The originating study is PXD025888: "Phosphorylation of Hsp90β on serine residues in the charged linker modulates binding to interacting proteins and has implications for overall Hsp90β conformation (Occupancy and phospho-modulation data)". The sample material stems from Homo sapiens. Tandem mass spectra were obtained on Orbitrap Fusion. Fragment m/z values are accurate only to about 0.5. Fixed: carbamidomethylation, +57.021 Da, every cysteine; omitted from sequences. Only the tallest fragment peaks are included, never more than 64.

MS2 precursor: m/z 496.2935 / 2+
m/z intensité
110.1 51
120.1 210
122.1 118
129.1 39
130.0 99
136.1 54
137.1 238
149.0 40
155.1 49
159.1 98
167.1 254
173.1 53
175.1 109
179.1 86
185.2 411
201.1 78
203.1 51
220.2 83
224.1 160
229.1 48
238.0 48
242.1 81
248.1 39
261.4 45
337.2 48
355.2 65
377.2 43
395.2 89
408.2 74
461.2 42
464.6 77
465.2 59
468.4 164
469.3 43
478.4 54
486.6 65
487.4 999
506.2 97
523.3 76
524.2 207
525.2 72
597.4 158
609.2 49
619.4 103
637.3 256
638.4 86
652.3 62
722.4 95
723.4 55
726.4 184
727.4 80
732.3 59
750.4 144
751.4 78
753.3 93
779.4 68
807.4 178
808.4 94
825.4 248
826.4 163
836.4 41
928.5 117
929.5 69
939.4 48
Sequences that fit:
1) R[Label:13C(6)15N(4)]VEELLGR[Label:13C(6)15N(4)]	99%
Modified residues: a heavy SILAC label on R1 and a heavy SILAC label on R8
Chemical formula: C29[13C]12H74N6[15N]8O13
Monoisotopic mass: 990.5725 Da
From protein: Signal transducer and activator of transcription 5B (STAT5B, P51692)
Protein positions: 768-775
Species: Homo sapiens
Order taken from the database: none
Peak identities: y1-H2O = 167.1 | y1 = 185.2 | y2-H2O = 224.1 | y2 = 242.1 | b2-H2O = 248.1 | y3-H2O = 337.2 | y3 = 355.2 | b3-H2O = 377.2 | b3 = 395.2 | y4 = 468.4 | y4 isotope = 469.3 | prec-H2O++ = 487.4 | b4-H2O = 506.2 | b4 = 524.2 | b4 isotope = 525.2 | y5 = 597.4 | b5-H2O = 619.4 | b5 = 637.3 | b5 isotope = 638.4 | a6 = 722.4 | y6 = 726.4 | y6 isotope = 727.4 | b6-H2O = 732.3 | b6 = 750.4 | b6 isotope = 751.4 | b7 = 807.4 | y7 = 825.4 | y7 isotope = 826.4